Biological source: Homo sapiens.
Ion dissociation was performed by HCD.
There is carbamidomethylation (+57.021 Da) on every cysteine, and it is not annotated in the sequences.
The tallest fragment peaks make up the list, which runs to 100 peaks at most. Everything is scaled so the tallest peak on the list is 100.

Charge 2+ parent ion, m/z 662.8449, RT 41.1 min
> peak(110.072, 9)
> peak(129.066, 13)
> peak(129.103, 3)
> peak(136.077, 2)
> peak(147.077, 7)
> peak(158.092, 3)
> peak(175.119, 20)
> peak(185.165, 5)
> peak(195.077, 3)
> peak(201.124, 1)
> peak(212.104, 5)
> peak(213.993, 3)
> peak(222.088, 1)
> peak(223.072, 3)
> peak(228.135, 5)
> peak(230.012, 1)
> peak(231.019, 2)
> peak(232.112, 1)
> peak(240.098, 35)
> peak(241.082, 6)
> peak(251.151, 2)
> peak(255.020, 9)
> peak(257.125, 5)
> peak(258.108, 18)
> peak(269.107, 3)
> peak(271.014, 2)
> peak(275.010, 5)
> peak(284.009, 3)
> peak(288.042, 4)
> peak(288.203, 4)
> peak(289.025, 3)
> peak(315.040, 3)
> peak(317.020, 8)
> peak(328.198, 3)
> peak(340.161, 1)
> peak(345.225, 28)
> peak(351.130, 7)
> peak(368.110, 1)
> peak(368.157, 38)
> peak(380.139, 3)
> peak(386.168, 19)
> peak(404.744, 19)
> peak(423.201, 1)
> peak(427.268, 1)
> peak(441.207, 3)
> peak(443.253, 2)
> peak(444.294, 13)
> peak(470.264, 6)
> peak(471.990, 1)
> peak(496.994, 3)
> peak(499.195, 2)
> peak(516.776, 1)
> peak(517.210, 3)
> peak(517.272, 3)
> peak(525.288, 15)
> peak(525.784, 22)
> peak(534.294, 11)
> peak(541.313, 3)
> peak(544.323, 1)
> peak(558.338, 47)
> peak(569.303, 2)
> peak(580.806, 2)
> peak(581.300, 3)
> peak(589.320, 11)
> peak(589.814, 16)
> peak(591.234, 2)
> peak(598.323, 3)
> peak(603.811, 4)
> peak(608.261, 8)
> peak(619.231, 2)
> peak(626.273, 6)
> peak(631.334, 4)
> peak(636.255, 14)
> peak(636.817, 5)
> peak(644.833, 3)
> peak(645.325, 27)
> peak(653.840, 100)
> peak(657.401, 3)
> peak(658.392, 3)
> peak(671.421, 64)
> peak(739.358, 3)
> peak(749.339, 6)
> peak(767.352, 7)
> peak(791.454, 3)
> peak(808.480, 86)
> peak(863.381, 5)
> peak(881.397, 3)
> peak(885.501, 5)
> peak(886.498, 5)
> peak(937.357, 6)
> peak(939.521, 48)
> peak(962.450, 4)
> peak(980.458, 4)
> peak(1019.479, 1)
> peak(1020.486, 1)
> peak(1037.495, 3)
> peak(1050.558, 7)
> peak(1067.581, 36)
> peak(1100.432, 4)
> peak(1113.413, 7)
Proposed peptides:
- EQQMHLNVGLR (prob. 99%)
Modifications: none
Molecular formula: C55H93N19O17S
Calculated mass: 1323.6718 Da
Precursor mass error: +2.6 ppm
Intensity explained: 75%
Bonds covered: 10 of 10
Protein: Cytoplasmic dynein 1 heavy chain 1 (DYNC1H1, Q14204)
Position in protein: 3196-3206
Protein's organism: Homo sapiens
Precursor neutral mass: 1323.675 Da
Residues the ladder does not order: none
Interpreted peaks: imm H 110.072, y1-NH3 158.092, y1 175.119, int(LN) 228.135, b2-H2O 240.098, b2-NH3 241.082, int(HL) 251.151, int(QQ) 257.125, b2 258.108, int(MH) 269.107, y2 288.203, y3-NH3 328.198, y3 345.225, b3-H2O 368.157, b3 386.168, y7++ 404.744, y4-NH3 427.268, y4 444.294, y8++ 470.264, b4-H2O 499.195, b4 517.210, y9-NH3++ 525.784, y9++ 534.294, y5-NH3 541.313, y5 558.338, y10-NH3++ 589.814, y10++ 598.323, b5-H2O 636.255, prec-H2O++ 653.840, y6 671.421, a6 739.358, b6-H2O 749.339, b6 767.352, y7-NH3 791.454, y7 808.480, b7-H2O 863.381, b7 881.397, y8 939.521, b8-H2O 962.450, b8 980.458, b9-H2O 1019.479, b9-H2O 13C 1020.486, y9-NH3 1050.558, y9 1067.581